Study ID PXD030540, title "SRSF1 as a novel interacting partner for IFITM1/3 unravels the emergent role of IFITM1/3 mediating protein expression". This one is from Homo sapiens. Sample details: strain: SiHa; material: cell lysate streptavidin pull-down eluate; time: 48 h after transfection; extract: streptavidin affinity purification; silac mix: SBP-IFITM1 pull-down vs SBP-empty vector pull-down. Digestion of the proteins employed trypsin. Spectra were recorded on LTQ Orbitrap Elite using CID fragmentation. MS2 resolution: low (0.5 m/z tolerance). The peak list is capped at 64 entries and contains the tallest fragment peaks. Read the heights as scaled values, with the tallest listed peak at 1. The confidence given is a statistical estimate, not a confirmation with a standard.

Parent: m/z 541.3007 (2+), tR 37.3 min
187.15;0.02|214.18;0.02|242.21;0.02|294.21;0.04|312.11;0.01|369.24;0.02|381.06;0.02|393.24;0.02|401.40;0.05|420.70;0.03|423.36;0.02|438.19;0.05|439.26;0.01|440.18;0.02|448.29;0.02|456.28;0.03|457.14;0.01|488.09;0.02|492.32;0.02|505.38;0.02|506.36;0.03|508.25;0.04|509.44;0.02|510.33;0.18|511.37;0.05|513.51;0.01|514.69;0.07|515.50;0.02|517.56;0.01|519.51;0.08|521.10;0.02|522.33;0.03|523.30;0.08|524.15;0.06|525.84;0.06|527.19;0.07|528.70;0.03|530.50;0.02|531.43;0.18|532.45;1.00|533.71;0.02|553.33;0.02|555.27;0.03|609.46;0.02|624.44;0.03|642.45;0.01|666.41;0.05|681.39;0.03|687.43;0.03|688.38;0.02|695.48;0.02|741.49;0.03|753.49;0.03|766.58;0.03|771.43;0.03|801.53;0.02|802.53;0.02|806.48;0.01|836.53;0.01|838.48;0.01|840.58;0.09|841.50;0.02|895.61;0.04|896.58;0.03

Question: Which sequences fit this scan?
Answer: QLSSGVSEIR(+6.02)
Estimated probability: 99%

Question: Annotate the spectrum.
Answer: prec-H2O 2+ (532.45), y4 (510.33), y8 (840.58), y4 M+1 (511.37), y6 (666.41), y2 (294.21), y7 (753.49), b6-NH3 (555.27), b5-NH3 (456.28), b8-NH3 (771.43), y3 (423.36), y8 M+1 (841.50)

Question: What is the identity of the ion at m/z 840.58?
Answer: That peak, m/z 840.58, is y8: the last 8 residues (SSGVSEIR), charge 1+.